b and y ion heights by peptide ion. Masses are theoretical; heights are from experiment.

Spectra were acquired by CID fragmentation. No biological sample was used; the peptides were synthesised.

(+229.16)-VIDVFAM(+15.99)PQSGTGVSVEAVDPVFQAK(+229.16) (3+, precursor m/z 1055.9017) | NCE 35
1833.962	3 = b16,
1734.893	2 = b15,
1647.861	13 = b14,
1548.793	2 = b13,
1518.837	9 = y12,
1491.771	5 = b12,
1431.804	4 = y11,
1419.233	1 = y25^2,
1390.724	3 = b11,
1362.691	1 = y24^2,
1333.702	24 = b10,
1332.736	22 = y10,
1305.178	2 = y23^2,
1255.644	2 = y22^2,
1246.670	11 = b9,
1203.693	14 = y9,
1182.109	3 = y21^2,
1146.591	2 = y20^2,
1132.656	27 = y8,
1118.612	2 = b8,
1073.073	5 = y19^2,
1033.588	100 = y7,
1024.547	19 = y18^2,
1021.559	97 = b7,
960.517	4 = y17^2,
918.561	58 = y6,
888.491	1 = y15^2,
874.524	20 = b6,
837.967	2 = y14^2,
821.508	3 = y5,
803.486	12 = b5,
759.922	5 = y12^2,
722.440	16 = y4,
716.406	2 = y11^2,
666.872	5 = y10^2,
656.418	14 = b4,
602.350	3 = y9^2,
575.371	8 = y3,
557.350	6 = b3,
517.298	2 = y7^2,
459.784	13 = y6^2,
447.313	10 = y2,
442.323	5 = b2,
376.276	13 = y1,
329.239	3 = b1

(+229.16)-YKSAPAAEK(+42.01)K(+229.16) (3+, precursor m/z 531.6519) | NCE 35
1047.567	3 = b8,
918.525	7 = b7,
914.551	13 = y6,
847.488	16 = b6,
817.498	4 = y5,
746.461	17 = y4,
679.398	61 = b4,
675.424	34 = y3,
609.340	76 = b9^2,
608.361	7 = b3,
600.861	21 = y9^2,
546.381	39 = y2,
524.287	28 = b8^2,
521.328	12 = b2,
493.298	5 = y7^2,
459.766	35 = b7^2,
457.779	100 = y6^2,
424.247	16 = b6^2,
393.234	3 = b1,
388.729	4 = b5^2,
376.276	72 = y1,
373.734	30 = y4^2,
340.202	4 = b4^2,
338.216	10 = y3^2,
304.684	3 = b3^2,
273.694	11 = y2^2

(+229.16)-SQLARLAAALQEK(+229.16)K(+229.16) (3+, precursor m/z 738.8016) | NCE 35
1481.864	25 = b12,
1316.830	8 = y8,
1245.793	8 = y7,
1224.763	17 = b10,
1174.756	17 = y6,
1111.678	17 = b9,
1103.719	25 = y5,
1040.641	8 = b8,
990.635	42 = y4,
969.604	25 = b7,
949.601	33 = y13^2,
920.064	100 = b13^2,
898.567	17 = b6,
885.572	33 = y12^2,
862.576	58 = y3,
829.030	33 = y11^2,
793.511	17 = y10^2,
785.483	25 = b5,
715.461	75 = y9^2,
676.914	67 = b11^2,
658.919	42 = y8^2,
629.382	25 = b4,
623.400	25 = y7^2,
612.885	50 = b10^2,
587.882	50 = y6^2,
558.345	33 = b3,
556.343	42 = b9^2,
552.363	42 = y5^2,
520.824	17 = b8^2,
495.821	25 = y4^2,
485.306	8 = b7^2,
445.261	33 = b2,
431.792	17 = y3^2,
393.245	8 = b5^2,
376.276	100 = y1,
367.270	42 = y2^2,
317.202	8 = b1